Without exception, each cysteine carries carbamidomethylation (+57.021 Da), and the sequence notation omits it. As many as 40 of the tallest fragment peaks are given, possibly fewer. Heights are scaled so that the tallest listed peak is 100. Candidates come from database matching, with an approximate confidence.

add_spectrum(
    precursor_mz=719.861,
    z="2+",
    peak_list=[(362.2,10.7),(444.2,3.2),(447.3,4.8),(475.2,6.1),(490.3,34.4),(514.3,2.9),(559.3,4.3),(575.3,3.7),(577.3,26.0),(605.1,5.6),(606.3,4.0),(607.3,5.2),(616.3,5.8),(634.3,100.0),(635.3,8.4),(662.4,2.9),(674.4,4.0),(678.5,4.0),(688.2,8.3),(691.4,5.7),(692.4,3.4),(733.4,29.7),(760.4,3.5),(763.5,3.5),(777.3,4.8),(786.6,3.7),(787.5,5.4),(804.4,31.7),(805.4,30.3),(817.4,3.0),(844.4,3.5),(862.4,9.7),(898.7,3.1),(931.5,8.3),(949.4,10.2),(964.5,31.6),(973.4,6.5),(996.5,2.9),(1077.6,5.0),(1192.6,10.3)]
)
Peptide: FVDLCAVGSPFAR
Reliability: 0.99
Modified residues: only the fixed ones
Molecular formula: C65H99N17O18S
Intensity explained: 78%
Backbone bonds with an ion: 8 of 12
Stretches of unproven order: F1-V2, P10-R13
Ions assigned:
ion	m/z
b3	362.2
a4	447.3
b4	475.2
y4	490.3
y5-H2O	559.3
y5	577.3
a5	607.3
y6-H2O	616.3
y6	634.3
b5	635.3
b6-H2O	688.2
y7	733.4
y8-H2O	786.6
y8	804.4
b8-H2O	844.4
b8	862.4
b9-H2O	931.5
b9	949.4
y9	964.5
y10	1077.6
y11	1192.6

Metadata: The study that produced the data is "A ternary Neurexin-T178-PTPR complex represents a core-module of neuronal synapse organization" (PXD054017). Species in the dataset: Mus musculus and Rattus norvegicus. Conditions of this sample: material: brain membrane fraction; treatment: affinity purification with anti-NRX1A; method: Orbitrap Elite, CID top10. Proteins were proteolysed with trypsin. Fragments were measured at unit resolution, so match them within 0.5 m/z.